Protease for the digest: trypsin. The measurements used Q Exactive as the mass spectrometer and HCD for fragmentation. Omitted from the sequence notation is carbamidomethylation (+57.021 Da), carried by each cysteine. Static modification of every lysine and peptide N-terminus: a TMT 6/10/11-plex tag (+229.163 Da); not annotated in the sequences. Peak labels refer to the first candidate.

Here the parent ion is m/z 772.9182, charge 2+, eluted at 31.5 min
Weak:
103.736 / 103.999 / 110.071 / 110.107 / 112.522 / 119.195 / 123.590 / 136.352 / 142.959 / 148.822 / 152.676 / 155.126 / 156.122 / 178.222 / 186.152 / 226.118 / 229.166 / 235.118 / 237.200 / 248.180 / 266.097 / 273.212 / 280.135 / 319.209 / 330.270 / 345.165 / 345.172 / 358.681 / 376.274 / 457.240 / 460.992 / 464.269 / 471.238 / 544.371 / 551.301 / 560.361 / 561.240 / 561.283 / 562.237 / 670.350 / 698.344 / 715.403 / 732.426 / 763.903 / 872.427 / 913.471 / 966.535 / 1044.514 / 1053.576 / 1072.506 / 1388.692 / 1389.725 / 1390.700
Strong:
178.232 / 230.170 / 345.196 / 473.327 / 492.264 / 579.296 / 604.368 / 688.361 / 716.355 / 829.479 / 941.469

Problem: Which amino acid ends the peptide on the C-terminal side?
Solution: The residue is lysine (K).

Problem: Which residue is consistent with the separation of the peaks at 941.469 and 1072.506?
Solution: That is a gap of 131.037, so it matches methionine (M) (residue mass 131.040).

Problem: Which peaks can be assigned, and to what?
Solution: y2 473.33 | y5 829.48 | b4 716.36 | a4 688.36 | b3 579.30 | whole tag 230.17 | b1 345.20 | y3 604.37 | b2 492.26 | b6 941.47 | y1 376.27 | b7 1072.51 | b4-H2O 698.34 | a3 551.30 | a2 464.27 | a7 1044.51 | int(PQ) 226.12 | a6 913.47 | b3-H2O 561.28 | y4-NH3 715.40 | b6++ 471.24 | b4++ 358.68 | imm H 110.07 | y4 732.43 | y6 966.54 | y7 1053.58 | int(HP) 235.12

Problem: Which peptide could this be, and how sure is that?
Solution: DFSHPQMPK
Conf.: firm, 99%
Runners-up: none close

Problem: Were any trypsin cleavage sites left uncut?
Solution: None were missed.